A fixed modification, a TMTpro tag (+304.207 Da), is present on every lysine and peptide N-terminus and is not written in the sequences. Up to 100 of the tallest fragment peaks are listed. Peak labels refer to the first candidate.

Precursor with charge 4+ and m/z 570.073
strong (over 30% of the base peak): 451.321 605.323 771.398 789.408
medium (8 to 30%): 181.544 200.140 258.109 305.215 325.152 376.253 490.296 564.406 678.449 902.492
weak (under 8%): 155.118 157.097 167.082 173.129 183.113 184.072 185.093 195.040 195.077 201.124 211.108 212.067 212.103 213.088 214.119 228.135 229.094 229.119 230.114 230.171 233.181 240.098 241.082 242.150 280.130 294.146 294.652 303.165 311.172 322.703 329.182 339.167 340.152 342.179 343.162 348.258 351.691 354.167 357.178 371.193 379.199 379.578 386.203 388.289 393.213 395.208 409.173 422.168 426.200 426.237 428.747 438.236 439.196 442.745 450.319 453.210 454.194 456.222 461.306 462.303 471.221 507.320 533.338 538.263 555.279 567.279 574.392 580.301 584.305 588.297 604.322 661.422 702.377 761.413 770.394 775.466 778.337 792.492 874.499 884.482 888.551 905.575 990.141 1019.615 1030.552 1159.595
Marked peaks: 451.321 (y1 +K), 564.406 (y2 +I), 678.449 (y3 +N), 792.492 (y4 +N), 905.575 (y5 +L), 1019.615 (y6 +N), 376.253 (b1 +A), 490.296 (b2 +N), 605.323 (b3 +D), 702.377 (b4 +P), 789.408 (b5 +S), 902.492 (b6 +L), 1030.552 (b7 +Q), 1159.595 (b8 +E), 661.422 (y3-NH3), 775.466 (y4-NH3), 888.551 (y5-NH3), 588.297 (b3-NH3), 771.398 (b5-H2O), 884.482 (b6-H2O), 348.258 (a1), 462.303 (a2), 761.413 (a5), 874.499 (a6), 157.097 (internal-PS-CO), 167.082 (internal-PS-H2O), 173.129 (internal-SL-CO), 183.113 (internal-SL-H2O), 185.093 (internal-PS), 200.140 (internal-NL-CO), 201.124 (internal-SL), 211.108 (internal-EV-H2O), 213.088 (internal-DP), 214.119 (internal-VN), 228.135 (internal-NL), 229.094 (internal-NN), 229.119 (internal-EV), 230.114 (internal-QE-CO), 240.098 (internal-QE-H2O), 242.150 (internal-LQ), 258.109 (internal-QE), 311.172 (internal-SLQ-H2O), 325.152 (internal-EVN-H2O), 329.182 (internal-SLQ), 339.167 (internal-QEV-H2O), 342.179 (internal-NLN), 343.162 (internal-EVN), 357.178 (internal-QEV), 371.193 (internal-LQE), 426.237 (internal-PSLQ), 456.222 (internal-NLNN), 471.221 (internal-QEVN), 555.279 (internal-PSLQE), 305.215 (cleaved tag)
Possible sequences: {"ANDPSLQEVNLNNIK": "firm"}
Modified residues: only the fixed ones; Calculated mass: 2276.2622 Da; Intensity explained: 80%; Bond coverage: 14 of 14; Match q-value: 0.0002; Taxon: Mus musculus; Observed mass: 2276.263 Da; Order taken from the database: none

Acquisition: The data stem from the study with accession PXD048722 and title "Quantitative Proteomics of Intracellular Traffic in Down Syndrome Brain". Sample source (organism): Mus musculus. The study asks whether chronic fluoxetine treatment in young adulthood changes the synaptic proteome of the cerebral cortex in the Ts65Dn Down syndrome mouse model compared with euploid littermates. Male trisomic and euploid mice received fluoxetine or water from 28 to 88 days of age (4 per group), and synaptic fractions were compared by multiplexed quantitative proteomics. Sample conditions: strain: Ts65Dn x B6C3F1 offspring; material: cerebral cortex synaptic fraction; extract: Triton-insoluble synaptic fraction. Proteolysis was carried out with trypsin. Spectra from Orbitrap Fusion.